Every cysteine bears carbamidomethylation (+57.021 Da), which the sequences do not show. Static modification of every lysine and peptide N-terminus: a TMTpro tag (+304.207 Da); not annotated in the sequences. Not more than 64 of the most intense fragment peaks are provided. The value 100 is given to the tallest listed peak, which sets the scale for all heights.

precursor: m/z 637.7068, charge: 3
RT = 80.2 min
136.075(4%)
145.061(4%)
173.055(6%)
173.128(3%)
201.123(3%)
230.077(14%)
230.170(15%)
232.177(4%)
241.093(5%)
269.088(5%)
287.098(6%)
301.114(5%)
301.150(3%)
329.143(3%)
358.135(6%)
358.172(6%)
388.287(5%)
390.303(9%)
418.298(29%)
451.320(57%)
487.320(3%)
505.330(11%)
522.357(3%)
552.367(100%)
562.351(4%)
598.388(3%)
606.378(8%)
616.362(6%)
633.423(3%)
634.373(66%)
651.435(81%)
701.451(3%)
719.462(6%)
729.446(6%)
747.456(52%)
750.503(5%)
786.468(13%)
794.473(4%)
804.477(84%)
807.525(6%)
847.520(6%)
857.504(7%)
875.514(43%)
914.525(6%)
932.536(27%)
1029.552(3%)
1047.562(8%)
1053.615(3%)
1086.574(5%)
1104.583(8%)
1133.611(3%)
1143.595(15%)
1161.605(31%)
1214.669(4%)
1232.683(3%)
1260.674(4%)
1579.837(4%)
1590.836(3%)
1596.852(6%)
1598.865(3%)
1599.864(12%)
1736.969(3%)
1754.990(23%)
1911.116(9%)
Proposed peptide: ISELGAGN[Deamidated]GGVVTK - 99%
Modifications: deamidation on N8
Precursor mass error: +0.8 ppm
Intensity explained: 85%
Cleavages seen: 13 of 13
Protein match: Dual specificity mitogen-activated protein kinase kinase 2 (Map2k2, Q63932)
Order not shown by the fragments: none
Interpreted peaks:
136.075(4%) n/a
145.061(4%) int(GN[Deamidated]-CO)
173.055(6%) int(GN[Deamidated])
173.128(3%) int(VT-CO)
201.123(3%) int(VT)
230.077(14%) int(GN[Deamidated]G)
230.170(15%) n/a
232.177(4%) n/a
241.093(5%) n/a
269.088(5%) n/a
287.098(6%) int(GN[Deamidated]GG)
301.114(5%) int(GAGN[Deamidated])
301.150(3%) n/a
329.143(3%) int(N[Deamidated]GGV)
358.135(6%) n/a
358.172(6%) n/a
388.287(5%) n/a
390.303(9%) a1
418.298(29%) b1
451.320(57%) y1
487.320(3%) b2-H2O
505.330(11%) b2
522.357(3%) n/a
552.367(100%) y2
562.351(4%) n/a
598.388(3%) n/a
606.378(8%) a3
616.362(6%) b3-H2O
633.423(3%) y3-H2O
634.373(66%) b3
651.435(81%) y3
701.451(3%) n/a
719.462(6%) a4
729.446(6%) b4-H2O
747.456(52%) b4
750.503(5%) y4
786.468(13%) b5-H2O
794.473(4%) n/a
804.477(84%) b5
807.525(6%) y5
847.520(6%) y6-NH3
857.504(7%) b6-H2O
875.514(43%) b6
914.525(6%) b7-H2O
932.536(27%) b7
1029.552(3%) b8-H2O
1047.562(8%) b8
1053.615(3%) n/a
1086.574(5%) b9-H2O
1104.583(8%) b9
1133.611(3%) a10
1143.595(15%) b10-H2O
1161.605(31%) b10
1214.669(4%) n/a
1232.683(3%) a11
1260.674(4%) b11
1579.837(4%) n/a
1590.836(3%) n/a
1596.852(6%) n/a
1598.865(3%) n/a
1599.864(12%) n/a
1736.969(3%) n/a
1754.990(23%) n/a
1911.116(9%) n/a

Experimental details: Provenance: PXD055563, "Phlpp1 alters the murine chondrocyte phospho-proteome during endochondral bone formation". Sample: Mus musculus. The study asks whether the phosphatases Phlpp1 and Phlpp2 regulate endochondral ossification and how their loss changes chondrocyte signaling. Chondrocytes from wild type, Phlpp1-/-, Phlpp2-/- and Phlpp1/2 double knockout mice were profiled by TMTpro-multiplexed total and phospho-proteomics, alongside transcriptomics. Cleaved with trypsin. MS/MS acquired on Orbitrap Fusion Lumos.